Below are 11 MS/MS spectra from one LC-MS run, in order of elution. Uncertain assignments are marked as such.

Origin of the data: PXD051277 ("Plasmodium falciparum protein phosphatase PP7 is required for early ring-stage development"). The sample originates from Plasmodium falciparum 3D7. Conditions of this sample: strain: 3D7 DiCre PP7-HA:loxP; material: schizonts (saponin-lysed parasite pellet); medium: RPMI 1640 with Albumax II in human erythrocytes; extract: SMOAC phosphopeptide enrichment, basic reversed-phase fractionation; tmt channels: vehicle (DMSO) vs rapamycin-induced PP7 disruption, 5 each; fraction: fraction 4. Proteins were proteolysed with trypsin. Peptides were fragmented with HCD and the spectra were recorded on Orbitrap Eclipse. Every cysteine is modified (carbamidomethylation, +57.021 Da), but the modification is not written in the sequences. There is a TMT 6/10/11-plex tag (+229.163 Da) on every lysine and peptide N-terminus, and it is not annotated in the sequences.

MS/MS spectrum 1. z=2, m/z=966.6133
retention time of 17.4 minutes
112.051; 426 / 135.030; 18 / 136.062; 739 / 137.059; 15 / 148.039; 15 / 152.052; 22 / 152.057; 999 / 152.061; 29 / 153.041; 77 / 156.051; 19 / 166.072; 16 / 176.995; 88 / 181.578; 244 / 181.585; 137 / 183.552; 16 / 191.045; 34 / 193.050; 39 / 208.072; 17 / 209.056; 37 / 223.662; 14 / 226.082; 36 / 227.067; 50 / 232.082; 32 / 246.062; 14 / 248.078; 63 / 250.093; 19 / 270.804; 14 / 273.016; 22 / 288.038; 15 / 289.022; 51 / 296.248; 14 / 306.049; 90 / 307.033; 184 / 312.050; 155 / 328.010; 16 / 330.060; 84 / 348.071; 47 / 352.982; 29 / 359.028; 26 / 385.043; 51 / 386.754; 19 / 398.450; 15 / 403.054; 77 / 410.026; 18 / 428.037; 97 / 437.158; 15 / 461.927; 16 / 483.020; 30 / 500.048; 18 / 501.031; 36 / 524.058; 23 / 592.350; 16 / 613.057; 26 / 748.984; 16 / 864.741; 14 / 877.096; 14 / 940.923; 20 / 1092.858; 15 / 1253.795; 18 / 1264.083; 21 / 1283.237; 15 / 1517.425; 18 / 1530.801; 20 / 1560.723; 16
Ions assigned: none
Top hit: unidentified

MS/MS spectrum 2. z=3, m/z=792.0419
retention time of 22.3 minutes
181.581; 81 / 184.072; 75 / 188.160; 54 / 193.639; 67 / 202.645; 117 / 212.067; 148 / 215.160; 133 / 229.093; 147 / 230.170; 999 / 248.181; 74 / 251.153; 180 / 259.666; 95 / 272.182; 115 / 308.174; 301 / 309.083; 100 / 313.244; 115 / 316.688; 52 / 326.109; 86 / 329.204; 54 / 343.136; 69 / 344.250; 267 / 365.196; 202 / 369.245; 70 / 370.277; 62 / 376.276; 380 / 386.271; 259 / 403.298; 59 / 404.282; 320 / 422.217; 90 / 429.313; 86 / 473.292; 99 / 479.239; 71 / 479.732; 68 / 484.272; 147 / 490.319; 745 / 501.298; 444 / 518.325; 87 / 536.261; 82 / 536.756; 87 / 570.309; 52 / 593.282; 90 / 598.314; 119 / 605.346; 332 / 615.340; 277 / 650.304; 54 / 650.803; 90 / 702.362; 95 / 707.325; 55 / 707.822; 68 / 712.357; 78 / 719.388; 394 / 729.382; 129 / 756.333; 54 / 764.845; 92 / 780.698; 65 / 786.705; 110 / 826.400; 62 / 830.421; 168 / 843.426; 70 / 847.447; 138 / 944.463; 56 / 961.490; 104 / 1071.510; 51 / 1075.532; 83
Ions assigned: none
Top hit: not identified

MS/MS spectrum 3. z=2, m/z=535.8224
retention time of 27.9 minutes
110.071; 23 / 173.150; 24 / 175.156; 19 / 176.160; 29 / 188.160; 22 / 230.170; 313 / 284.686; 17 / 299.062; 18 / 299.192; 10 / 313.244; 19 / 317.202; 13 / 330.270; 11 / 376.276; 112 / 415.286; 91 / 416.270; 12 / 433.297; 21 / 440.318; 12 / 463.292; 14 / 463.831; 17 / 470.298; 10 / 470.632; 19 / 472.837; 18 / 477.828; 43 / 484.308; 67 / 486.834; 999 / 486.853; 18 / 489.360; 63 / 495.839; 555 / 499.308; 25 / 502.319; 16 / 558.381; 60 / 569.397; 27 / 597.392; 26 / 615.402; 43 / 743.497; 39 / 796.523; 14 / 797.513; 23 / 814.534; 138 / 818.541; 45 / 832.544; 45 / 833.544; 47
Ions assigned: none
Top hit: no peptide assigned

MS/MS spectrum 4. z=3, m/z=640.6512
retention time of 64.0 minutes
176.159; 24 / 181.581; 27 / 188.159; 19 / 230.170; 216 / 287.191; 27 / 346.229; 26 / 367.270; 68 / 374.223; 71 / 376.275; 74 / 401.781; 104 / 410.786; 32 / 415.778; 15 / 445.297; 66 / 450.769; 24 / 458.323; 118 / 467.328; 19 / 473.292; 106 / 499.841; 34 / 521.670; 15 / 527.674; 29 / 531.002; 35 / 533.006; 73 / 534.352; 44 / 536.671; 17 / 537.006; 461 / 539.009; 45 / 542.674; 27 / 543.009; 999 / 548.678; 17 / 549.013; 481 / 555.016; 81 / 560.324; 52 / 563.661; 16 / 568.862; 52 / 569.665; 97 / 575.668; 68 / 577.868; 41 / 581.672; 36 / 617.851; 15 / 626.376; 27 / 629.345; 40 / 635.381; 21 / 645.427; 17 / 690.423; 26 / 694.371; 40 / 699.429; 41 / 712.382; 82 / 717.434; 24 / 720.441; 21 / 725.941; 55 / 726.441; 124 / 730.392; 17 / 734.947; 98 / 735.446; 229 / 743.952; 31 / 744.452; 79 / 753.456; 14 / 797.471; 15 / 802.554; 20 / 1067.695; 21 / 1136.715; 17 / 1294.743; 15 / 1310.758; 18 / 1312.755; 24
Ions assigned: none
Top hit: no reliable match

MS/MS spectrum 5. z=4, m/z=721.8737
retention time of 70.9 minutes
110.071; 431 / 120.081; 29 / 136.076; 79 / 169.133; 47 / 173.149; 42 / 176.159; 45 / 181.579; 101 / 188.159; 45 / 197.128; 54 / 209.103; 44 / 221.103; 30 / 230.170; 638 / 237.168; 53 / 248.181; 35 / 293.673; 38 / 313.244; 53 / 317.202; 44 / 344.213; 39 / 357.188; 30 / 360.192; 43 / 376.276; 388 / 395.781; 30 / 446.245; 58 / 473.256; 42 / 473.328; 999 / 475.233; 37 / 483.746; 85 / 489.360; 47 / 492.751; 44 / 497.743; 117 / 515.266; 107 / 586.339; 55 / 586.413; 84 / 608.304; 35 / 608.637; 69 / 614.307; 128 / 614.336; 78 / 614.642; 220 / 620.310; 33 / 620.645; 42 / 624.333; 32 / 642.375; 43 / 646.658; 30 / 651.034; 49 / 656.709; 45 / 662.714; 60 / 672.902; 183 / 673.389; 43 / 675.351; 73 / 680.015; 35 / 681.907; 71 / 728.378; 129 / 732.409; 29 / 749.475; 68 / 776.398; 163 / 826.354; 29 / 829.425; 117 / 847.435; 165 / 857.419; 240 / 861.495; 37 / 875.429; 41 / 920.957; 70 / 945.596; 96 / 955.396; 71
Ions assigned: 376.276 is y1, 473.328 is y2, 237.168 is y2++, 586.413 is y3, 749.475 is y4, 945.596 is y6, 317.202 is b1, 446.245 is b2, 826.354 is b5, 955.396 is b6, 515.266 is b3-H3PO4, 614.336 is b4-H3PO4, 728.378 is b5-H3PO4, 857.419 is b6-H3PO4, 497.743 is b7-H3PO4++, 920.957 is b13-H3PO4++, 169.133 is int PV-CO, 197.128 is int PV, 209.103 is int HA, 360.192 is int PVY, 675.351 is int SKDD, 110.071 is immonium H, 136.076 is immonium Y, 230.170 is tag ion
Top hit: SES[+79.9663]VNEHATSKDDPVYIPK with an M+1 precursor, very likely
Bonds covered: 9 of 18

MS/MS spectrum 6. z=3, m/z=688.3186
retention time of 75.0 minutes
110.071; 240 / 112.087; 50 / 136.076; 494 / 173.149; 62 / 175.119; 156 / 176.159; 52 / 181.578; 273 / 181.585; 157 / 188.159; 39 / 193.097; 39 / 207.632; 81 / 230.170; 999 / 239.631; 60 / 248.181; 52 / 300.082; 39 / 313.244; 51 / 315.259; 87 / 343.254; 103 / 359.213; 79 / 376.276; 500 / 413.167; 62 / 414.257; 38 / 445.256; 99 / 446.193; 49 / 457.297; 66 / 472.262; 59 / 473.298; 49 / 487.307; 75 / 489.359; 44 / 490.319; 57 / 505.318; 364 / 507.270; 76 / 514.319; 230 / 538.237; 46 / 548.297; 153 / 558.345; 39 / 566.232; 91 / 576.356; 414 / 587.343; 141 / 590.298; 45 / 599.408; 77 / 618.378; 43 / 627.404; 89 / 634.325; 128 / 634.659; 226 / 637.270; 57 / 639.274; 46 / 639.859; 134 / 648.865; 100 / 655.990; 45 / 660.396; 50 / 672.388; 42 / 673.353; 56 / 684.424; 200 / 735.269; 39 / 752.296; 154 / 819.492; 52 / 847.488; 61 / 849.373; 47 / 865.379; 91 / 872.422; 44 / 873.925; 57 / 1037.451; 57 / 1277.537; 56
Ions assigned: none
Top hit: no confident match

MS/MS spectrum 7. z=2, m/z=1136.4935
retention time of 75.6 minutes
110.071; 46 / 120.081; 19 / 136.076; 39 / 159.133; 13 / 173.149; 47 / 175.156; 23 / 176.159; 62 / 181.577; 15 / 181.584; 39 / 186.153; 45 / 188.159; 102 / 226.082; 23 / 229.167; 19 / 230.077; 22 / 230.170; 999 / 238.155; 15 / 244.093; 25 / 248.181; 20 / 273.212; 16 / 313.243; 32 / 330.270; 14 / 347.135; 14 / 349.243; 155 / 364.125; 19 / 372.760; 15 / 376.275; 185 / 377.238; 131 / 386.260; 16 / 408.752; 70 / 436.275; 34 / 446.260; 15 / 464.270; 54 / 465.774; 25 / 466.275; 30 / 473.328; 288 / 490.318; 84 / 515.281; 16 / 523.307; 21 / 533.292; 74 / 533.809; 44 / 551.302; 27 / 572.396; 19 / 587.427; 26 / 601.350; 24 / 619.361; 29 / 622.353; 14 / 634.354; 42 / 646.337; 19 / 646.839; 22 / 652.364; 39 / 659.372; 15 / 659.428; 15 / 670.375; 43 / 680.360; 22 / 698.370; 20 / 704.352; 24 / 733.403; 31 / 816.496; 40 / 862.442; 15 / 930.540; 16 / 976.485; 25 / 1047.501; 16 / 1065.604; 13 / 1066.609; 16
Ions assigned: none
Top hit: no reliable match

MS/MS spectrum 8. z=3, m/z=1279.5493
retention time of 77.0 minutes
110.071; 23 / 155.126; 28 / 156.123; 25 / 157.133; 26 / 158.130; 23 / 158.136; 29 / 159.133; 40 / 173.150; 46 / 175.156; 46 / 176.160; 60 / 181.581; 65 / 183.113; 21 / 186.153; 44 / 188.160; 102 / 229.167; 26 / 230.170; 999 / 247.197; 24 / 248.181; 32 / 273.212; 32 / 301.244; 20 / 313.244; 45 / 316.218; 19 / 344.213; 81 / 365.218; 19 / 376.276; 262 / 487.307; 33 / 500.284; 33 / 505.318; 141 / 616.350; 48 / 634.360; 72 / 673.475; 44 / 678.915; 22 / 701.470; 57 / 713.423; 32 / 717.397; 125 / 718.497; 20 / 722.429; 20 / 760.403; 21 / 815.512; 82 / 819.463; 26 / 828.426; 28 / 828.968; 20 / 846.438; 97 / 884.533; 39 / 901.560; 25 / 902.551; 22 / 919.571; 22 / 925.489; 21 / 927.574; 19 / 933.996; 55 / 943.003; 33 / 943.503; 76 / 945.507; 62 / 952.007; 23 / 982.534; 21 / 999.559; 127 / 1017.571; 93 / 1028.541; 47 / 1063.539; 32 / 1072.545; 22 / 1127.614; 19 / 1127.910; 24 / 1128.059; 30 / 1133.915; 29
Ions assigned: none
Top hit: no confident match

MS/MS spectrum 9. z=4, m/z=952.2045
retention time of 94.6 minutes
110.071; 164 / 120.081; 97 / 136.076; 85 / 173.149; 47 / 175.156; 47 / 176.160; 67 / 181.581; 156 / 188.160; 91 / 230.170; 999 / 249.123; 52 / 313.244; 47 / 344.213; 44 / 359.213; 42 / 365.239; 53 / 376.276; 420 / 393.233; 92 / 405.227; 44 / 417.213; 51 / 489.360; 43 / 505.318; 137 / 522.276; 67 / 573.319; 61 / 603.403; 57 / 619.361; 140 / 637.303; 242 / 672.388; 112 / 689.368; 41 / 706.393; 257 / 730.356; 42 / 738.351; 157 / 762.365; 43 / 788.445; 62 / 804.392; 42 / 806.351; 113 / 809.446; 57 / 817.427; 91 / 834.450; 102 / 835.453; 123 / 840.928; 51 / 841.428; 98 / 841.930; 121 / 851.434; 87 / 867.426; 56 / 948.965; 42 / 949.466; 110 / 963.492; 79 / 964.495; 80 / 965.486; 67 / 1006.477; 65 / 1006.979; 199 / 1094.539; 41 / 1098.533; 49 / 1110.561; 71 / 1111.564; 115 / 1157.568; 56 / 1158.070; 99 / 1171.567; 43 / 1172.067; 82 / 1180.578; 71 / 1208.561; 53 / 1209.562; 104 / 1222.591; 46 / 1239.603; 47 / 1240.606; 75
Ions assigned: none
Top hit: none found

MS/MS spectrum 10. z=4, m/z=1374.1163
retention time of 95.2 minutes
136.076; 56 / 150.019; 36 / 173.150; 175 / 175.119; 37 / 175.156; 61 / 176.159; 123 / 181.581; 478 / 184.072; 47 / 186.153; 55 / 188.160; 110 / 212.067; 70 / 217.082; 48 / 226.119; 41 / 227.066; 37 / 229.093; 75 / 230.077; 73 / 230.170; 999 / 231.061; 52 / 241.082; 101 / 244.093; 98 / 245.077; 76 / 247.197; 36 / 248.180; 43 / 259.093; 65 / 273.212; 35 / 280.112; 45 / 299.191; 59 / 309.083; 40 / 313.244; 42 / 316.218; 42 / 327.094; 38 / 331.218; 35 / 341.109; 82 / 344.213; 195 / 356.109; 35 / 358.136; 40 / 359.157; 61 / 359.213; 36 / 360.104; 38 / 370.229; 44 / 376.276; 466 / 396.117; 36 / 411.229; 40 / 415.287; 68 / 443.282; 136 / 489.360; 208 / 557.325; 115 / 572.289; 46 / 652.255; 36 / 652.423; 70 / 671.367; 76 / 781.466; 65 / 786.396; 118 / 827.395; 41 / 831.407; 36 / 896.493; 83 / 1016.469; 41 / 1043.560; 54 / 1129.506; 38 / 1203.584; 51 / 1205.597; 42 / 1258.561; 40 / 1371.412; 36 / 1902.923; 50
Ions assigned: none
Top hit: unassigned

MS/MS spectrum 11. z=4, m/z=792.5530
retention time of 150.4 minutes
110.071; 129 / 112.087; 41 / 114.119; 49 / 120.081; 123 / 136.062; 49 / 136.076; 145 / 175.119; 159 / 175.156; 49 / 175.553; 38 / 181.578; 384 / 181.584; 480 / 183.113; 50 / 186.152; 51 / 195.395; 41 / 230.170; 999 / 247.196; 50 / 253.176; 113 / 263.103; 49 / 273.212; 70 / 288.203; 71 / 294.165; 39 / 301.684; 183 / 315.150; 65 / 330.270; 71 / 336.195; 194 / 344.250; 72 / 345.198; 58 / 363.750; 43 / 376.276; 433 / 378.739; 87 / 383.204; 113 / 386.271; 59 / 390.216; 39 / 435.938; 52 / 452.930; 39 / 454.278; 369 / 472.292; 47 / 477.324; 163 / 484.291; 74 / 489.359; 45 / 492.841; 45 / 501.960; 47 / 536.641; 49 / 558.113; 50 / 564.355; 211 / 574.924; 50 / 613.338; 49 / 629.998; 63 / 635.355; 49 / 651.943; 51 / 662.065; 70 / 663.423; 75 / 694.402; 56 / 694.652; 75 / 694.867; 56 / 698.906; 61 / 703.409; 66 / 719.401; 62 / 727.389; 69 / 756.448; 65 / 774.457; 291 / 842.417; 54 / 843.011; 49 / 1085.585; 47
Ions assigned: none
Top hit: unidentified